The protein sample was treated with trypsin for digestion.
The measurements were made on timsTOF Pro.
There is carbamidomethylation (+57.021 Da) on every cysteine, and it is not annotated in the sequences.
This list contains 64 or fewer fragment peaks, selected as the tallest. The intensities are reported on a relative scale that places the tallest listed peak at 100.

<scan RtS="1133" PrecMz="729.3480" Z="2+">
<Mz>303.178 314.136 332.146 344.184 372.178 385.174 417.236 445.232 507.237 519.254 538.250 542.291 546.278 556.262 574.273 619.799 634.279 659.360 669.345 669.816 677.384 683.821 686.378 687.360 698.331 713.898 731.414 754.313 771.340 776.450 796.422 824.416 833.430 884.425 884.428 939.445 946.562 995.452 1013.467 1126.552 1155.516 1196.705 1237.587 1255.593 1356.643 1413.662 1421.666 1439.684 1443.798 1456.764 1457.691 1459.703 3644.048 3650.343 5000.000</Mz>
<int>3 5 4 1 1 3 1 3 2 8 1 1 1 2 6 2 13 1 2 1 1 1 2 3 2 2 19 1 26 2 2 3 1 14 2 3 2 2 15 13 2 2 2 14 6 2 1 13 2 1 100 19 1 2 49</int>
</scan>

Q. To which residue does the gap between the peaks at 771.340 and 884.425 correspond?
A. Taking the difference yields 113.085, in agreement with leucine or isoleucine (L/I), residue mass 113.084.

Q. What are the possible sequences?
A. TTELELHDSEQR, very strong, 99%

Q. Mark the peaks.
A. 303.18 y2; 314.14 b3-H2O; 332.15 b3; 344.18 int. TEL; 372.18 int. ELE; 417.24 a4; 445.23 b4; 507.24 y8++; 519.25 y4; 546.28 a5; 556.26 b5-H2O; 574.27 b5; 634.28 y5; 659.36 a6; 669.35 b6-H2O; 669.82 y11-H2O++; 687.36 b6; 754.31 y6-NH3; 771.34 y6; 796.42 a7; 824.42 b7; 884.43 y7; 939.45 b8; 995.45 y8-H2O; 1013.47 y8; 1126.55 y9; 1155.52 b10; 1237.59 y10-H2O; 1255.59 y10; 1356.64 y11; 1457.69 p

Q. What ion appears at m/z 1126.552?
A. The peak at m/z 1126.552 belongs to y9, i.e. the last 9 residues (LELHDSEQR), charge 1+.

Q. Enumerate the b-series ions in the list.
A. b3, b4, b5, b6, b7, b8 and b10.